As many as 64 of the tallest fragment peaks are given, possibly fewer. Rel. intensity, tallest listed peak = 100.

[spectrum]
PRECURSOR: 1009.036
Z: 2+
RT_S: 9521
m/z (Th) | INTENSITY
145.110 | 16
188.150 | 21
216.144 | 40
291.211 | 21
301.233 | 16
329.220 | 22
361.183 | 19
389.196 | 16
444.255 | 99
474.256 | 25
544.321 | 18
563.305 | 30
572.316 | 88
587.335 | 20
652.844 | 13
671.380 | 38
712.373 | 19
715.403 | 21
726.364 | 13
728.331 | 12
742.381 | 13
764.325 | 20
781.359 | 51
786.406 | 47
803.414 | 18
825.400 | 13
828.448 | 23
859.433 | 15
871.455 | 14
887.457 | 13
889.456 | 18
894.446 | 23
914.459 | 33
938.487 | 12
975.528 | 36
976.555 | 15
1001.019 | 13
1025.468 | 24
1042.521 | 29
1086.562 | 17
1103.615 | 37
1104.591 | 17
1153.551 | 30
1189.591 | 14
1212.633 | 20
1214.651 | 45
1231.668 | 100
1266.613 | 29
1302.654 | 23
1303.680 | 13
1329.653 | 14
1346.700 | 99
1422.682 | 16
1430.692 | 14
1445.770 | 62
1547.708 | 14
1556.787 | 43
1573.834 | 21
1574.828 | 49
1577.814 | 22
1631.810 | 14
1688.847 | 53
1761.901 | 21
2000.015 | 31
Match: (itraq4)-AIDQVDQQFLQLLGER
Match confidence: secure, 99%
Could also be: -
Monoisotopic mass: 2016.0762 Da | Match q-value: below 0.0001 | Taxon: Acidithiobacillus ferrooxidans
Assigned peaks: y3 361.18; y6 715.40; y9 1103.62; y10 1231.67; y11 1346.70; y12 1445.77; y13 1573.83; y14 1688.85; b1 216.14; b3 444.26; b4 572.32; b5 671.38; b6 786.41; b7 914.46; b8 1042.52; b9 1189.59; y10-NH3 1214.65; y13-NH3 1556.79; a1 188.15; a2 301.23; a4 544.32; whole tag 145.11

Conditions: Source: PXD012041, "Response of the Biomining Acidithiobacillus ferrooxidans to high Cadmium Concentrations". The sample under study is from Acidithiobacillus ferrooxidans ATCC 53993. The sample: strain: ATCC 53993; material: cells; itraq mix: control (114), adapted to 100 mM CdSO4 (115), 60 min shock in 75 mM CdSO4 (116). Cleavage enzyme: trypsin. Instrument | TripleTOF 5600.